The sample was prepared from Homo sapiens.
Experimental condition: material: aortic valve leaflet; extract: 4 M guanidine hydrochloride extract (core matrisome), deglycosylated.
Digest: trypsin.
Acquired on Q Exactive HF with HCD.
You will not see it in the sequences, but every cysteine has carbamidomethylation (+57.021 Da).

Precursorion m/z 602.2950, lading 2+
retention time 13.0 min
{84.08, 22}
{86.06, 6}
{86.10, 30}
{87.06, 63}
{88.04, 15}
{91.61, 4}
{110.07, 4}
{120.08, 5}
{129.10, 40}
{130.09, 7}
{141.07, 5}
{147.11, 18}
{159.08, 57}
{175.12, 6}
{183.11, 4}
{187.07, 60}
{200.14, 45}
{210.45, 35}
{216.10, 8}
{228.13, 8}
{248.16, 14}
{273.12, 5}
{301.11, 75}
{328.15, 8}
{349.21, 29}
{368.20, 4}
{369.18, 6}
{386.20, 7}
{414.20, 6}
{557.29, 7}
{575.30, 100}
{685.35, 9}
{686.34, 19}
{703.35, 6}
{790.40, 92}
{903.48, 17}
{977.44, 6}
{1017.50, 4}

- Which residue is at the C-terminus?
  Lysine [K].

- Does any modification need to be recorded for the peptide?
  No modifications to list.

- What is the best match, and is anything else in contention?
  DANISQPETTK, probability 99%

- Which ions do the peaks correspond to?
  575.30 -> y5, 790.40 -> y7, 301.11 -> b3, 87.06 -> imm(N), 187.07 -> b2, 159.08 -> a2, 200.14 -> int. NI-CO, 129.10 -> y1-H2O, 86.10 -> imm(L/I), 349.21 -> y3, 84.08 -> imm(K-NH3), 686.34 -> y6-NH3, 147.11 -> y1, 903.48 -> y8, 88.04 -> a1, 248.16 -> y2, 685.35 -> y6-H2O, 328.15 -> int. PET, 228.13 -> int. NI, 216.10 -> int. SQ, 130.09 -> y1-NH3, 557.29 -> y5-H2O, 414.20 -> b4, 273.12 -> a3